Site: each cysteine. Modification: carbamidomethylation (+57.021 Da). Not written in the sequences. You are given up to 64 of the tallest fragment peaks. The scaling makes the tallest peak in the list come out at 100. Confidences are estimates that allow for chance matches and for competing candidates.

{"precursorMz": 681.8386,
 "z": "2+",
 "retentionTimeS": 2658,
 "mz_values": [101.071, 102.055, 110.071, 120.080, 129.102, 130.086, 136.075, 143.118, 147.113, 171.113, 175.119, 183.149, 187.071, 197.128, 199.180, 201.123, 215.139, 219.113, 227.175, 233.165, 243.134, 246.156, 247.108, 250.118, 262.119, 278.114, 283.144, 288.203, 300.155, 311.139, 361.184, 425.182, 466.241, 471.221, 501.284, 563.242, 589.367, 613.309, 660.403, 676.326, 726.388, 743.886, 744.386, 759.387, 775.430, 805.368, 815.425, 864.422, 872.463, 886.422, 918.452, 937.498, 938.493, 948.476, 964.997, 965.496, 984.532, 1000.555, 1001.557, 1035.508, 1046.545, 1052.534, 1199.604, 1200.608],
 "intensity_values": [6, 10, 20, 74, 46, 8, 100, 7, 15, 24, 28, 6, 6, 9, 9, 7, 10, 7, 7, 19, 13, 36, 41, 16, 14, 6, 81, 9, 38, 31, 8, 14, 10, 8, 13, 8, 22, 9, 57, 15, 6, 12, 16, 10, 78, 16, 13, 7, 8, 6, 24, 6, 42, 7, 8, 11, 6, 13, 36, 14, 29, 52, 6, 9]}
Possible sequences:
* YFNYN(deam)ASTILR | secure
Chemical formula: C63H91N15O19; Theoretical neutral mass: 1361.6616 Da; Mass error: +0.8 ppm; Matched intensity: 53%; Precursor neutral mass: 1361.663 Da; Residues the ladder does not order: S7-I9
Annotated peaks:
175.119  y1
288.203  y2
589.367  y5
660.403  y6
775.430  y7
938.493  y8
1052.534  y9
1199.604  y10
311.139  b2
425.182  b3
1035.508  y9-NH3
283.144  a2
187.071  int(N(deam)A)
197.128  int(TI-H2O)
199.180  int(IL-CO)
215.139  int(TI)
227.175  int(IL)
250.118  int(NY-CO)
262.119  int(FN)
278.114  int(NY)
120.080  imm F
136.075  imm Y
1200.608  y10+i

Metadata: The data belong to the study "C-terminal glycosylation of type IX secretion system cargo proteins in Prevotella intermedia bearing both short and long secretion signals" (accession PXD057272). This sample is of Prevotella intermedia ATCC 25611 = DSM 20706 origin. Recorded for this sample: strain: ATCC 25611; medium: brain-heart infusion and tryptic soy broth with hemin, vitamin K and cysteine; time: 24 h growth. Proteins were digested with trypsin. What were the spectra measured on? Orbitrap Fusion Lumos.